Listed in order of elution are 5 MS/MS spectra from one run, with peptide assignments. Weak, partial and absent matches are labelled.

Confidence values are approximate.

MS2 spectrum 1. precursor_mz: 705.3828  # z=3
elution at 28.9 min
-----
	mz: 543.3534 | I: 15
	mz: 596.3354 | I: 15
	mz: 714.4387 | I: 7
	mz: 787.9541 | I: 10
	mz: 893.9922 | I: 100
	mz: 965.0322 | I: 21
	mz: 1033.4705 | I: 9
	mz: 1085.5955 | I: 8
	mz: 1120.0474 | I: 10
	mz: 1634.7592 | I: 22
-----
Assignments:
543.35: y5
787.95: y14++
893.99: y16++
965.03: y18++
1085.60: y10
Peptide call: GQAAPDFTLKDQNGKPVSLK [high]
PTMs: none; Calculated monoisotopic mass: 2113.1168 Da

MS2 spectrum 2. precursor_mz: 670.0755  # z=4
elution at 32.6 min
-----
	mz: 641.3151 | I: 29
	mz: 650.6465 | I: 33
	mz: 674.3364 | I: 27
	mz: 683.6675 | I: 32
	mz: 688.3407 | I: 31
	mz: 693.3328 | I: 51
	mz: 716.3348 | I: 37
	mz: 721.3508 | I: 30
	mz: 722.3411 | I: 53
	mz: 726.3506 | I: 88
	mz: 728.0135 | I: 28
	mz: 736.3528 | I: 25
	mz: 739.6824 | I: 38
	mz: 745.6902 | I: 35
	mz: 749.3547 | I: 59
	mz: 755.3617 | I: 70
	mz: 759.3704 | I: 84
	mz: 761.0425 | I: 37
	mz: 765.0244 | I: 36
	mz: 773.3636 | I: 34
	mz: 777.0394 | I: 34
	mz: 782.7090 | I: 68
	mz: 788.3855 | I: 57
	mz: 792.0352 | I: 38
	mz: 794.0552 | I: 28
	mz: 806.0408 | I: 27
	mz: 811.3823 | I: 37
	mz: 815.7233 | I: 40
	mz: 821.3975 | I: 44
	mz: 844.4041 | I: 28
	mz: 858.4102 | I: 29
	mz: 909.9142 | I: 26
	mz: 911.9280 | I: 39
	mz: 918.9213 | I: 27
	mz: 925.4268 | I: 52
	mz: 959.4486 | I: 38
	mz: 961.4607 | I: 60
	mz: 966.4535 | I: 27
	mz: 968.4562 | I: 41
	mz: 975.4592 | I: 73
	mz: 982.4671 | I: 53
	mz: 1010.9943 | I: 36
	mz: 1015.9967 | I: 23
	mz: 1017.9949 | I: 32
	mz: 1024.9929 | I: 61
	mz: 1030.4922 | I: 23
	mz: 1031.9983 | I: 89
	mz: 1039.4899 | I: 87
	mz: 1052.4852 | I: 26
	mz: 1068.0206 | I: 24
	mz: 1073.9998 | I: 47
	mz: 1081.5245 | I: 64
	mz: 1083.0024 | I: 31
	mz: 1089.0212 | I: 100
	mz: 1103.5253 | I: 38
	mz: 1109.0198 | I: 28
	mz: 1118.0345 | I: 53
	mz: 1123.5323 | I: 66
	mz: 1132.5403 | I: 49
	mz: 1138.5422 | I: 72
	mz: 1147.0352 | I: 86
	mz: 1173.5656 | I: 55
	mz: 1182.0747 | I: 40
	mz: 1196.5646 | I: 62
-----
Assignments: none
Peptide call: unknown

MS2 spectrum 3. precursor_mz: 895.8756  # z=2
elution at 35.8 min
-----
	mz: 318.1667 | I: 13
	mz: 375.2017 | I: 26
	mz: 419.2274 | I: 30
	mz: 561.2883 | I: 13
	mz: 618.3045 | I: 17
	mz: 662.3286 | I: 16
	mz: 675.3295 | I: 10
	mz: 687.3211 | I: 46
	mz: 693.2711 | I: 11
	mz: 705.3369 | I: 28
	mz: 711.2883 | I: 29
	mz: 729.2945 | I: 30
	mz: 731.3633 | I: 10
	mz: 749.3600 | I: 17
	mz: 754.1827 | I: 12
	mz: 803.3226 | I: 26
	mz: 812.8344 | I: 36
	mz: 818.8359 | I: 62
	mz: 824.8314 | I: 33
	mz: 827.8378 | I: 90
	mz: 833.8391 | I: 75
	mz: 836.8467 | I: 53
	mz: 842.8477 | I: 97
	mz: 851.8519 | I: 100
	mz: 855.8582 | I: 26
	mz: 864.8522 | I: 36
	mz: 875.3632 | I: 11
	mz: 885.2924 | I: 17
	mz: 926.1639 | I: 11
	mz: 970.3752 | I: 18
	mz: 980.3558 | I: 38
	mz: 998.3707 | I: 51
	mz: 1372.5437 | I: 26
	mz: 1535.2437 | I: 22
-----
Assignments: none
Peptide call: no confident match

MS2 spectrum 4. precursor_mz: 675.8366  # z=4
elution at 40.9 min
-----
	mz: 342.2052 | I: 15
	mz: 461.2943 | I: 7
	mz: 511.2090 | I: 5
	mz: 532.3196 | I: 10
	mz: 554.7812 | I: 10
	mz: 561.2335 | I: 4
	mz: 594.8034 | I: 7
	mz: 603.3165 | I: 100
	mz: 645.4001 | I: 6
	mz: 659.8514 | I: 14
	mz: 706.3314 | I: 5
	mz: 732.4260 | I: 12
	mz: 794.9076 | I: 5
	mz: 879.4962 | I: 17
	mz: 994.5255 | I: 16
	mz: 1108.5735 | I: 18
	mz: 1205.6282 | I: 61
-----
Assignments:
594.80: y11-NH3++
603.32: y11++
659.85: y12++
1108.57: y10
1205.63: y11
Peptide call: M(ox)EQSAAPQPPTMPLPYLPSSVEASR [very low]; else MEQSAAPQPPTM(ox)PLPYLPSSVEASR [very low]

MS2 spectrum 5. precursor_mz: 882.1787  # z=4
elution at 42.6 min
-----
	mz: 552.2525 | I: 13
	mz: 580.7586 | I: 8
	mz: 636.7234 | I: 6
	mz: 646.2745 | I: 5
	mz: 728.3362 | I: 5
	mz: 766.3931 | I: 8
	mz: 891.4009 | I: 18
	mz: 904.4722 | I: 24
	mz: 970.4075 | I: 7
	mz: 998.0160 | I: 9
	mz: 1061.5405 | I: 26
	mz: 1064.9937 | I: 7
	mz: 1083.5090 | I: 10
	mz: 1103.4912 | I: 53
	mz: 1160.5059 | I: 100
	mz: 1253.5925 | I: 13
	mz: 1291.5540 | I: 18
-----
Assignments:
552.25: y8++
580.76: y9++
646.27: y10++
728.34: y5
891.40: y6
904.47: b16++
970.41: b8
1061.54: b19++
1083.51: b9
1103.49: y8
1160.51: y9
1253.59: b11
1291.55: y10
Peptide call: IYDKDGDYIGIKNLQAWAGLMGPDYNYFER [high]
PTMs: none; Calculated monoisotopic mass: 3524.6711 Da

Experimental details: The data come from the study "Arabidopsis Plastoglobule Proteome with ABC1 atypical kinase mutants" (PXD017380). The sample comes from Arabidopsis thaliana. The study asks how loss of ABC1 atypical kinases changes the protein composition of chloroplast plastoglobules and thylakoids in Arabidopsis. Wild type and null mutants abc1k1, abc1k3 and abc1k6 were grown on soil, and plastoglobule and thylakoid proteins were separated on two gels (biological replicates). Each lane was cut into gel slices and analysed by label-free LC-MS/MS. Sample details: strain: Col-0; time: 2.5 weeks growth; medium: soil, 16 hour photoperiod. Protein digestion was performed with trypsin. Acquired on Q Exactive.